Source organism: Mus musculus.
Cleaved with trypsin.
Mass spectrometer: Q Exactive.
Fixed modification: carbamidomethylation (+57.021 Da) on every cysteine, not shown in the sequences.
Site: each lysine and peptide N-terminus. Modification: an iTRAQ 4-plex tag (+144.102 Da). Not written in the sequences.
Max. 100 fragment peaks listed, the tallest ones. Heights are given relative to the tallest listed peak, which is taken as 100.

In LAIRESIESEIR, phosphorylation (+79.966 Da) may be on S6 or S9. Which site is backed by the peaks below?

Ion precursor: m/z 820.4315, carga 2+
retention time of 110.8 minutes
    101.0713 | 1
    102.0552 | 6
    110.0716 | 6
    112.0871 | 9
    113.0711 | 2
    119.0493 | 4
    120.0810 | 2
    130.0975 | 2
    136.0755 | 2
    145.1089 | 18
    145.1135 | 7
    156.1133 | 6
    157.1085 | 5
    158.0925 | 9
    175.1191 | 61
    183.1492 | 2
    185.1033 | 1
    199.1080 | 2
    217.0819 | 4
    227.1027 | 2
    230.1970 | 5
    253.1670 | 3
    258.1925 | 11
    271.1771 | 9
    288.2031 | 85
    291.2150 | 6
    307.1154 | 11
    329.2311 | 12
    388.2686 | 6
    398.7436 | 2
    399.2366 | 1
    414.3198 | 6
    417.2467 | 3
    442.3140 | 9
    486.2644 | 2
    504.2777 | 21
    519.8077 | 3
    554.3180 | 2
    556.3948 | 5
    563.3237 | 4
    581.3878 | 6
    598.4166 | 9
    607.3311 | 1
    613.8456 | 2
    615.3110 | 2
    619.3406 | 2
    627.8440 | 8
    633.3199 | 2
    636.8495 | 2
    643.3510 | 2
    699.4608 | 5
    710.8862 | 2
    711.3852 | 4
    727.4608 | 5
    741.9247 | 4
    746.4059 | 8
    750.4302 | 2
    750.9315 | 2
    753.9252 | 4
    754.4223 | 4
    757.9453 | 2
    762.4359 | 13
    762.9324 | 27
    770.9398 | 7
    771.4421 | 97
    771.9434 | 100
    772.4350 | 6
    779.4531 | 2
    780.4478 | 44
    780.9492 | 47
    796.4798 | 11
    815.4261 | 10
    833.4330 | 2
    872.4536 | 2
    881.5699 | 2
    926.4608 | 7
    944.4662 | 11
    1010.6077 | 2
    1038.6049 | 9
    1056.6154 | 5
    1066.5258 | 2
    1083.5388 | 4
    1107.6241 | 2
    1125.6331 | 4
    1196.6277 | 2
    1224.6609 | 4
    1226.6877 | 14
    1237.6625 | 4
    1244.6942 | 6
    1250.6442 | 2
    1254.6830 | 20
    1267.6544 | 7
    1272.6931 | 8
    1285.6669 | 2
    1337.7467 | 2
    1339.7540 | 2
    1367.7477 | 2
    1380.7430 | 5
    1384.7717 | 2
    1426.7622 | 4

The modification is assigned to S6: LAIRES[Phospho]IESEIR. y4 at 504.2777, y5 at 633.3199 and y6 at 746.4059: consistent with S6, not with S9.

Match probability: 0.99
Marked peaks: 175.1191 y1, 288.2031 y2, 417.2467 y3, 504.2777 y4, 633.3199 y5, 746.4059 y6, 258.1925 b1, 329.2311 b2, 442.3140 b3, 598.4166 b4, 727.4608 b5, 157.1085 y1-H2O, 158.0925 y1-NH3, 271.1771 y2-NH3, 399.2366 y3-H2O, 486.2644 y4-H2O, 615.3110 y5-H2O, 815.4261 y7-H3PO4, 944.4662 y8-H3PO4, 607.3311 y10-H3PO4²⁺, 581.3878 b4-NH3, 796.4798 b6-H3PO4, 398.7436 b6-H3PO4²⁺, 1038.6049 b8-H3PO4, 519.8077 b8-H3PO4²⁺, 1125.6331 b9-H3PO4, 563.3237 b9-H3PO4²⁺, 1254.6830 b10-H3PO4, 627.8440 b10-H3PO4²⁺, 230.1970 a1, 414.3198 a3, 699.4608 a5, 771.4421 prec-H3PO4²⁺, 217.0819 int. ES, 102.0552 E immonium, 112.0871 R-NH3 immonium, 145.1089 cleaved tag, 771.9434 prec-H3PO4²⁺+i